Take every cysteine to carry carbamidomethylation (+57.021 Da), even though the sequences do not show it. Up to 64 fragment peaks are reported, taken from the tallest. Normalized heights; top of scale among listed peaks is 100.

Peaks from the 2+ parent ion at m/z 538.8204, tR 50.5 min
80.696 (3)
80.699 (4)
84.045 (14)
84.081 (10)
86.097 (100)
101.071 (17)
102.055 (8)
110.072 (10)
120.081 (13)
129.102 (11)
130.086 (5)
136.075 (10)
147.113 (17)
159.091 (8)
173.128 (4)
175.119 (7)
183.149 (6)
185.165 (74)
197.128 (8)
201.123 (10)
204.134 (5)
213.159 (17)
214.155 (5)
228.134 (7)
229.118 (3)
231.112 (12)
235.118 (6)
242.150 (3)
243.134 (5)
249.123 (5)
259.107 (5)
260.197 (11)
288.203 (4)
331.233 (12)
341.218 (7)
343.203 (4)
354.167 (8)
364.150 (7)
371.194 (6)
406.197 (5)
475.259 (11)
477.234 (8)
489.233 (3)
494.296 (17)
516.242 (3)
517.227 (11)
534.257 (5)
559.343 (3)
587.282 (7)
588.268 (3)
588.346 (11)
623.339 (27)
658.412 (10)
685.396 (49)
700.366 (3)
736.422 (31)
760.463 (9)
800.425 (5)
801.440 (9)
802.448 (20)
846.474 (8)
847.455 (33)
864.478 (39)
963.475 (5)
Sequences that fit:
1. LVQIEYALK, 99%
Modified residues: none
Error: -1.4 ppm
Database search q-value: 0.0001
Protein: Proteasome subunit alpha type (A0A3Q0KH81)
Location: 18-26
Protein's organism: Schistosoma mansoni
Observed mass: 1075.626 Da
Order taken from the database: L1-V2
Annotation:
80.696 (3) <?>
80.699 (4) <?>
84.045 (14) <imm E-H2O>
84.081 (10) <imm K-NH3>
86.097 (100) <imm L/I>
101.071 (17) <imm Q>
102.055 (8) <imm E>
110.072 (10) <?>
120.081 (13) <?>
129.102 (11) <y1-H2O>
130.086 (5) <y1-NH3>
136.075 (10) <imm Y>
147.113 (17) <y1>
159.091 (8) <?>
173.128 (4) <?>
175.119 (7) <?>
183.149 (6) <?>
185.165 (74) <a2>
197.128 (8) <?>
201.123 (10) <?>
204.134 (5) <?>
213.159 (17) <b2>
214.155 (5) <int(QI-CO)>
228.134 (7) <int(VQ)>
229.118 (3) <?>
231.112 (12) <?>
235.118 (6) <?>
242.150 (3) <int(QI)>
243.134 (5) <int(IE)>
249.123 (5) <?>
259.107 (5) <?>
260.197 (11) <y2>
288.203 (4) <?>
331.233 (12) <y3>
341.218 (7) <b3>
343.203 (4) <?>
354.167 (8) <?>
364.150 (7) <int(EYA)>
371.194 (6) <int(QIE)>
406.197 (5) <int(IEY)>
475.259 (11) <?>
477.234 (8) <int(IEYA)>
489.233 (3) <?>
494.296 (17) <y4>
516.242 (3) <?>
517.227 (11) <?>
534.257 (5) <int(QIEY)>
559.343 (3) <?>
587.282 (7) <?>
588.268 (3) <?>
588.346 (11) <?>
623.339 (27) <y5>
658.412 (10) <?>
685.396 (49) <?>
700.366 (3) <?>
736.422 (31) <y6>
760.463 (9) <?>
800.425 (5) <?>
801.440 (9) <?>
802.448 (20) <?>
846.474 (8) <y7-H2O>
847.455 (33) <y7-NH3>
864.478 (39) <y7>
963.475 (5) <?>

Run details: Sample species: Schistosoma mansoni. Recorded for this sample: material: esophageal fragment of adult worm; time: adult, 45 days after mouse infection. Enzyme: trypsin. Acquisition instrument: Q Exactive HF.